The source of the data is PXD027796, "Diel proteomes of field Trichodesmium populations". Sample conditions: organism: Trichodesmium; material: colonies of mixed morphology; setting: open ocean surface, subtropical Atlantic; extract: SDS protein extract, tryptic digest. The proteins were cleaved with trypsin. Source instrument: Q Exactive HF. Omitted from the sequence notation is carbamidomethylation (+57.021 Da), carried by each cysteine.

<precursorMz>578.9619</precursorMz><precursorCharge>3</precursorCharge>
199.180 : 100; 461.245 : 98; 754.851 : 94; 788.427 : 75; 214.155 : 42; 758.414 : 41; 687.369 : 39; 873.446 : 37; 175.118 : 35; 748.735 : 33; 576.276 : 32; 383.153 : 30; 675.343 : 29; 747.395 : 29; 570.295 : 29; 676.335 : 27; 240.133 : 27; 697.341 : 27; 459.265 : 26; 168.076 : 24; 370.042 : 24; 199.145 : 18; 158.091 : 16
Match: LLDTSCEKIVDTANR
Probability: 99%
Mods: only the fixed ones; Formula: C71H123N21O27S; Monoisotopic mass: 1733.8618 Da; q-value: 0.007; Precursor neutral mass: 1733.864 Da; Order taken from the database: T4-K8, T12-N14
Interpreted peaks: 158.091 = y(1)-NH3, 175.118 = y(1), 199.180 = a(2), 461.245 = y(4), 576.276 = y(5), 675.343 = y(6), 697.341 = y(12)(2+), 754.851 = y(13)(2+), 788.427 = y(7)